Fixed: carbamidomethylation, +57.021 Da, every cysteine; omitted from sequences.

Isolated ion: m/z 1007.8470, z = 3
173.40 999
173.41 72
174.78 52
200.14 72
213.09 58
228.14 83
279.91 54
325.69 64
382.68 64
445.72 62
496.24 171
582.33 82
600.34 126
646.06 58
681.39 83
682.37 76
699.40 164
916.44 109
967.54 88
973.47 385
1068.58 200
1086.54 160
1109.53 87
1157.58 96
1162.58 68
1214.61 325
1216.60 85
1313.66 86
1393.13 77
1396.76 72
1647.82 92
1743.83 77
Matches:
1) NIATTVVPDAFFVGEFVGAIGSGYIADKY | 90%
Molecular formula: C142H209N31O42 | Monoisotopic mass: 3020.5171 Da | Precursor mass error: +0.7 ppm | Share of listed intensity explained: 46% | Source protein: Inner membrane metabolite transport protein YdjE (ydjE, A0A0D8FVL2) | Protein positions: 64-92 | Measured neutral mass: 3020.519 Da
Peak assignments: 973.47 = y9 | 1214.61 = y12 | 496.24 = y4 | 699.40 = b7 | 1086.54 = y10 | 600.34 = b6 | 916.44 = y8 | 1157.58 = y11 | 1313.66 = y13 | 228.14 = b2 | 681.39 = b7-H2O | 582.33 = b6-H2O | 682.37 = b7-NH3 | 200.14 = a2

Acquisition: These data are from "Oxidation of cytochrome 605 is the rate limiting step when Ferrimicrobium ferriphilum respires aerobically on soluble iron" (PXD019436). The biological material was derived from Ferrimicrobium acidiphilum DSM 19497. Sample conditions: run type: fraction series; strain: DSM 19497; material: cells; fraction: basic reverse phase fraction 05. Enzymatic digestion was performed using trypsin. Mass spectrometer: Orbitrap Fusion. Fragmentation method: HCD.